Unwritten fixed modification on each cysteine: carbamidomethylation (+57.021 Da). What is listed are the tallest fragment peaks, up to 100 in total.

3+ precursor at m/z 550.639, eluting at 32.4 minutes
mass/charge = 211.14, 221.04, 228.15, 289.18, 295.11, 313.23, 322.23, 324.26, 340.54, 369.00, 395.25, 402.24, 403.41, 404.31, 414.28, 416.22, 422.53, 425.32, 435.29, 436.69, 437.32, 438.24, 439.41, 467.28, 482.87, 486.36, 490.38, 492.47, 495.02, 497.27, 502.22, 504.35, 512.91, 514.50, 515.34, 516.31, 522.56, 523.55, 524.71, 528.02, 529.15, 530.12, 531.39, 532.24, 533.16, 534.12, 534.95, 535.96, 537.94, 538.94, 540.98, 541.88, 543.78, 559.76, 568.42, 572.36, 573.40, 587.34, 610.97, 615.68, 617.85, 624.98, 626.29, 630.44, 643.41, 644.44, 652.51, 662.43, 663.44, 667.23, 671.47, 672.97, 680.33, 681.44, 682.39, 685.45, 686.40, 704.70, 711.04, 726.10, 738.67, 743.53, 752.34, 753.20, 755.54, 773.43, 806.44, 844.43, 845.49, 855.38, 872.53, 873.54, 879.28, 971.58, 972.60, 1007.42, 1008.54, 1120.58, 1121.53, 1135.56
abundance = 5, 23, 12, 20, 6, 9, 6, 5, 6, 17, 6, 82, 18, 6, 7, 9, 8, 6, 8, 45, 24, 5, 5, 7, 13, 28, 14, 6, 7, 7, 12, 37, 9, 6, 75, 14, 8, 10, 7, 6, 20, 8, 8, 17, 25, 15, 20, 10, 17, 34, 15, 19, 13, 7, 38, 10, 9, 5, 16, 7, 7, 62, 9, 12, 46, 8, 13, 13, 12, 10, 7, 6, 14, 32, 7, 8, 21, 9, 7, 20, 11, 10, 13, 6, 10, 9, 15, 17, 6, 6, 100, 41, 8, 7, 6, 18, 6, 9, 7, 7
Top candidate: AKFPELSAYQIINR - 99%
Theoretical neutral mass: 1648.8937 Da; Bond coverage: 10 of 13; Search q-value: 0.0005; Protein match: Mycosin-5 (mycP5, O53945); Residues: 481-494; Neutral mass: 1648.895 Da; Order not shown by the fragments: A1-K2, P4-L6
Peak labels: {"y2": 289.18, "y5 2+": 322.23, "y3": 402.24, "y3 M+1": 403.41, "y7 2+": 439.41, "y8 2+": 482.87, "b9 2+": 504.35, "y4": 515.34, "y4 M+1": 516.31, "b10 2+": 568.42, "b11 2+": 624.98, "y5": 643.41, "y5 M+1": 644.44, "y11 2+": 652.51, "b12 2+": 681.44, "b6": 686.40, "y12 2+": 726.10, "b13 2+": 738.67, "b7": 773.43, "y6": 806.44, "b8": 844.43, "b8 M+1": 845.49, "b10": 1135.56}

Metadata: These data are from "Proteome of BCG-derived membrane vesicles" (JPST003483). The analysed material came from Mycobacterium tuberculosis variant bovis BCG. Conditions of this sample: strain: BCG; material: membrane vesicles; extract: SDS-PAGE in-gel tryptic digest. Proteolytic enzyme: trypsin. What were the spectra measured on? LTQ Orbitrap Velos Pro. Fragment masses are of low resolution, good to about 0.5 m/z.